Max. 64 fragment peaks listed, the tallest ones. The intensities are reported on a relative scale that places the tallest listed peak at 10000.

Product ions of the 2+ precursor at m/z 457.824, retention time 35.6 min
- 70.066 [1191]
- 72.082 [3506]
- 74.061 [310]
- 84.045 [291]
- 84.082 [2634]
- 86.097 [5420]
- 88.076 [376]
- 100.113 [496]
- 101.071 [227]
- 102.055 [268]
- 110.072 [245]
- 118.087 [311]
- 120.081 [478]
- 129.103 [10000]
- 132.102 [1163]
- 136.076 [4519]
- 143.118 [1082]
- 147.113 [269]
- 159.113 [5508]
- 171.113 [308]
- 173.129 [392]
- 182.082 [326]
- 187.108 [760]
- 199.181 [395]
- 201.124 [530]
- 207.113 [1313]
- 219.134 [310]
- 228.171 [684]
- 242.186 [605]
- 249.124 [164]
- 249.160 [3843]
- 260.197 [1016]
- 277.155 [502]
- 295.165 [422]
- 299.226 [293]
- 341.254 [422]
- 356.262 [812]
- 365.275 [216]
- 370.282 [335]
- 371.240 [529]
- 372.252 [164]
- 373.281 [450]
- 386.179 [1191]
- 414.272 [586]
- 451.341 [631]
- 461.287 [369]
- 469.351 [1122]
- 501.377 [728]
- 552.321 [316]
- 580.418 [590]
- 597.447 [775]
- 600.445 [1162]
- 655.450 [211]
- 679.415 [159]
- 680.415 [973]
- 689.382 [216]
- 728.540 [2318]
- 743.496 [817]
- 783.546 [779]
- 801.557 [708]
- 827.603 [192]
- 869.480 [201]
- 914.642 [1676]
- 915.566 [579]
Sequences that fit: {"SVKVKIKL": 0.99}
Modified residues: none
Molecular formula: C43H83N11O10
Monoisotopic mass: 913.6324 Da
Bond coverage: 7 of 7
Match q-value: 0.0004
Fragment ions:
- 70.066 [1191] [?]
- 72.082 [3506] [immonium V]
- 74.061 [310] [?]
- 84.045 [291] [?]
- 84.082 [2634] [immonium K-17]
- 86.097 [5420] [immonium L/I]
- 88.076 [376] [?]
- 100.113 [496] [?]
- 101.071 [227] [?]
- 102.055 [268] [?]
- 110.072 [245] [?]
- 118.087 [311] [?]
- 120.081 [478] [?]
- 129.103 [10000] [?]
- 132.102 [1163] [y1]
- 136.076 [4519] [?]
- 143.118 [1082] [?]
- 147.113 [269] [?]
- 159.113 [5508] [a2]
- 171.113 [308] [?]
- 173.129 [392] [?]
- 182.082 [326] [?]
- 187.108 [760] [b2]
- 199.181 [395] [?]
- 201.124 [530] [?]
- 207.113 [1313] [?]
- 219.134 [310] [?]
- 228.171 [684] [?]
- 242.186 [605] [y2-18]
- 249.124 [164] [?]
- 249.160 [3843] [?]
- 260.197 [1016] [y2]
- 277.155 [502] [?]
- 295.165 [422] [?]
- 299.226 [293] [?]
- 341.254 [422] [internal VKI]
- 356.262 [812] [y6-17^2+]
- 365.275 [216] [?]
- 370.282 [335] [internal KIK]
- 371.240 [529] [?]
- 372.252 [164] [?]
- 373.281 [450] [y3]
- 386.179 [1191] [?]
- 414.272 [586] [b4]
- 451.341 [631] [?]
- 461.287 [369] [?]
- 469.351 [1122] [internal KVKI]
- 501.377 [728] [y4]
- 552.321 [316] [?]
- 580.418 [590] [?]
- 597.447 [775] [?]
- 600.445 [1162] [y5]
- 655.450 [211] [b6]
- 679.415 [159] [?]
- 680.415 [973] [?]
- 689.382 [216] [?]
- 728.540 [2318] [y6]
- 743.496 [817] [?]
- 783.546 [779] [b7]
- 801.557 [708] [?]
- 827.603 [192] [y7]
- 869.480 [201] [?]
- 914.642 [1676] [precursor]
- 915.566 [579] [?]

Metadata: Taxonomy: Homo sapiens. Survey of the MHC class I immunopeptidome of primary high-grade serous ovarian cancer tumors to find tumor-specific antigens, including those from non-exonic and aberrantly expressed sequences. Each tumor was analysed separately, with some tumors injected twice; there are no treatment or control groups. Conditions of this sample: material: ovarian tumor tissue; clinical group: high-grade serous ovarian carcinoma; extract: MHC class I immunoprecipitated peptides (W6/32). Digestion: none; peptides measured without protease treatment. Acquired on Q Exactive HF.